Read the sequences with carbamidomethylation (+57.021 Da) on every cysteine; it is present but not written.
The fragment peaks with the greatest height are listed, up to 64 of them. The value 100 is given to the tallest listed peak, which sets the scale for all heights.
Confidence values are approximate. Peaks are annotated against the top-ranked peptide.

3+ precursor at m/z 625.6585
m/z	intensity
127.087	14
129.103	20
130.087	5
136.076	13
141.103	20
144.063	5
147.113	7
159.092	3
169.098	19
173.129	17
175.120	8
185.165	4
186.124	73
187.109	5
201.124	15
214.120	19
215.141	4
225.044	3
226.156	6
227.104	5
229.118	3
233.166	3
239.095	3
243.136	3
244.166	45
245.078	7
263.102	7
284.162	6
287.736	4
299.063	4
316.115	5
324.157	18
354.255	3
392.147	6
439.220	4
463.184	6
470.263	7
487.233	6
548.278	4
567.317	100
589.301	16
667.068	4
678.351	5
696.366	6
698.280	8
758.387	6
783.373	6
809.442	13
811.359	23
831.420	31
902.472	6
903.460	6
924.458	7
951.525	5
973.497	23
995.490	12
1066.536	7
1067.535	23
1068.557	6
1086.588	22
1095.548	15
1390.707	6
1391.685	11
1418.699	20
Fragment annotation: 567.317 y5; 186.124 a2; 244.166 y2; 831.420 y15++; 811.359 b7; 129.103 y1-H2O; 214.120 b2; 324.157 int EPP; 809.442 y7; 995.490 b9; 698.280 b6; 470.263 y4; 1066.536 b10; 924.458 b8; 147.113 y1; 783.373 a7; 226.156 y2-H2O; 696.366 y6; 284.162 y5++; 951.525 y9; 227.104 int EP; 678.351 y6-H2O; 187.109 y3++; 130.087 y1-NH3; 215.141 int LE-CO; 243.136 int LE
Assignment: NVFDEAILAALEPPEPK, carrying a sodium ion in place of a proton (+21.982 Da) at an undetermined site 90%
Precursor neutral mass: 1873.954 Da

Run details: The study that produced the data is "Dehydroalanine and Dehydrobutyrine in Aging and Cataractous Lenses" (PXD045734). The origin of the sample is Homo sapiens. Sample conditions: material: lens fiber cells; extract: urea-insoluble fraction. Proteins were subjected to digestion with trypsin. The fragmentation method was HCD, and the measurements were made on Q Exactive.